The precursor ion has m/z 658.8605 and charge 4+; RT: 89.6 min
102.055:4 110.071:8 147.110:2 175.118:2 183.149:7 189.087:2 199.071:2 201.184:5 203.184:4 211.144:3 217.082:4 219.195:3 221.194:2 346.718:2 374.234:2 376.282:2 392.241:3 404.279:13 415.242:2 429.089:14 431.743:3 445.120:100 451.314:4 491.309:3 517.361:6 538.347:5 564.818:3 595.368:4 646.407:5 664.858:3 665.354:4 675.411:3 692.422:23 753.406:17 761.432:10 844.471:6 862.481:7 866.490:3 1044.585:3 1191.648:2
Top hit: (+304.21)-VLEDTLSELAEGLEHPGSK(+304.21)
Estimated confidence: confident, 99%
Mods: an iTRAQ 8-plex tag on the N-terminus and an iTRAQ 8-plex tag on K19; Chemical formula: C101[13C]14H190N28[15N]2O39; Monoisotopic mass: 2631.4217 Da; Error: -3.3 ppm; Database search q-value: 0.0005; Protein: Calcineurin-binding protein cabin-1 (Cabin1, O88480); Protein positions: 1659-1677; Neutral mass: 2631.413 Da
Ions assigned:
- y1, 451.314
- y2, 538.347
- y3, 595.368
- y4, 692.422
- y4++, 346.718
- y5++, 415.242
- y8++, 564.818
- y10++, 664.858
- b1, 404.279
- b2, 517.361
- b3, 646.407
- b4, 761.432
- b5, 862.481
- b8, 1191.648
- b5-H2O, 844.471
- b7-H2O, 1044.585
- a1, 376.282
- Imm-E, 102.055
- Imm-H, 110.071
- y10++ isotope, 665.354

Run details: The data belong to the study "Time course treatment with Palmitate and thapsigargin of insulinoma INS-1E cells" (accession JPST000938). Taxon: Rattus rattus. Sample details: material: INS-1E insulinoma cells; strain: INS-1E. Digestion protease: trypsin. Acquired on LTQ Orbitrap Velos with HCD.